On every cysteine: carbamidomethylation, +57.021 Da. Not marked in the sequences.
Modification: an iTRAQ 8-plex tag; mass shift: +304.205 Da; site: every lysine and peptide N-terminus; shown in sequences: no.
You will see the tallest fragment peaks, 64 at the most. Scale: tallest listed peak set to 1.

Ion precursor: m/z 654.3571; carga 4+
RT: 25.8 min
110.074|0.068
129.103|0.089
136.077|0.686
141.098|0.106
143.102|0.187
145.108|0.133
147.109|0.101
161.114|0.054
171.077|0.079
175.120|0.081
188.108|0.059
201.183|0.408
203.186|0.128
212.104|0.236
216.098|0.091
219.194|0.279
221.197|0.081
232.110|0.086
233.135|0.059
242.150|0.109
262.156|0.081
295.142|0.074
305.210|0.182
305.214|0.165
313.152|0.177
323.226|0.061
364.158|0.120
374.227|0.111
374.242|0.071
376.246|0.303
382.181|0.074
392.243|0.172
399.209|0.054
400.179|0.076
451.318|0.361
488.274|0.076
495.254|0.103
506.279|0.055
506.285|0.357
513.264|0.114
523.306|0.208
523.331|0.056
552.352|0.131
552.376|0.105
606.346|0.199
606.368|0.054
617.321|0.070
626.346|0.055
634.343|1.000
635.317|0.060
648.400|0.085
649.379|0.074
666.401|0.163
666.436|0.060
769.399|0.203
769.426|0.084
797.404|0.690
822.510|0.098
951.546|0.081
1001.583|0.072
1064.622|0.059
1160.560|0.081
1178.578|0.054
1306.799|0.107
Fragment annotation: 451.32 is y1, 666.40 is y3, 822.51 is y5, 951.55 is y6, 1064.62 is y7, 392.24 is b1, 506.29 is b2, 634.34 is b3, 797.40 is b4, 648.40 is y3-H2O, 649.38 is y3-NH3, 374.24 is y4-H2O^2+, 488.27 is b2-H2O, 617.32 is b3-NH3, 1178.58 is b8-H2O, 606.35 is a3, 212.10 is internal PN, 216.10 is internal NT, 242.15 is internal IQ, 313.15 is internal PNT, 400.18 is internal PNTS, 513.26 is internal PNTSL, 626.35 is internal PNTSLI, 136.08 is imm Y, 305.21 is whole tag
Sequence: SNQYPNTSLIQIEGVNTK
Conf.: 0.99
PTMs: only the fixed ones
Calculated mass: 2613.4224 Da
Error: -8.8 ppm
Measured neutral mass: 2613.399 Da

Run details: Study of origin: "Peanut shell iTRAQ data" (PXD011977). Source organism: Arachis hypogaea. Recorded for this sample: run type: fraction series; material: shell; extract: high-pH reversed-phase peptide fraction; itraq channels: mixed treatment conditions. Digestion of the proteins employed trypsin. Which instrument? TripleTOF 5600.